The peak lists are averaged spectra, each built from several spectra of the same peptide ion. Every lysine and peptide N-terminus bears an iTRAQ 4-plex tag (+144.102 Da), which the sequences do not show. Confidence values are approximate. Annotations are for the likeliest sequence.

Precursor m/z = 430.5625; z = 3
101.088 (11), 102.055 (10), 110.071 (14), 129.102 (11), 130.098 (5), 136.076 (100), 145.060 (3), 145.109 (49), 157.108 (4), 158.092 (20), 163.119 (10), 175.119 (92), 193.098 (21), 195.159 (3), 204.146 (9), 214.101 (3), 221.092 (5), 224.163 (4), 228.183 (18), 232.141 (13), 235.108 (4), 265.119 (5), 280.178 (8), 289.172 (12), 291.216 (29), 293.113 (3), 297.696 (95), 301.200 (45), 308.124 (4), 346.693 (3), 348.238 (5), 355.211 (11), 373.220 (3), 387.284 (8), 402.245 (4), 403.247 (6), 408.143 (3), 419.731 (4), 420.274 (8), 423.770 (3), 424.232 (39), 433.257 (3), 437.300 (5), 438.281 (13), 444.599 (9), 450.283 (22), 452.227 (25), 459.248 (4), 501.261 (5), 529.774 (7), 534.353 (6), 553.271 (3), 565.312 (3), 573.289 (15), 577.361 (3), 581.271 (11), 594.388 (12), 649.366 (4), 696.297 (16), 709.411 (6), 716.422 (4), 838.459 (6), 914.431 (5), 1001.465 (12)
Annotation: 175.119 is y1, 224.163 is y2²⁺, 594.388 is y3, 297.696 is y3²⁺, 709.411 is y4, 355.211 is y4²⁺, 838.459 is y5, 419.731 is y5²⁺, 501.261 is y6²⁺, 529.774 is y7²⁺, 232.141 is b1, 452.227 is b3, 581.271 is b4, 696.297 is b5, 157.108 is y1-H2O, 158.092 is y1-NH3, 577.361 is y3-NH3, 346.693 is y4-NH3²⁺, 204.146 is a1, 424.232 is a3, 553.271 is a4, 193.098 is internal GY-CO, 221.092 is internal GY, 265.119 is internal YE-CO, 293.113 is internal YE, 408.143 is internal YED, 420.274 is internal FK, 102.055 is immonium E, 136.076 is immonium Y, 145.109 is cleaved tag
Sequence: SGYEDFKR - confident, 99%
Formula: C52[13C]6H88N14[15N]2O17; Monoisotopic mass: 1288.6655 Da; Explained intensity: 65%; Protein match: Protein MET1, chloroplastic (MET1, Q94BS2); Protein positions: 283-290; Taxon: Arabidopsis thaliana; Stretches of unproven order: none

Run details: The sample material stems from Arabidopsis thaliana. Fragmentation method: HCD.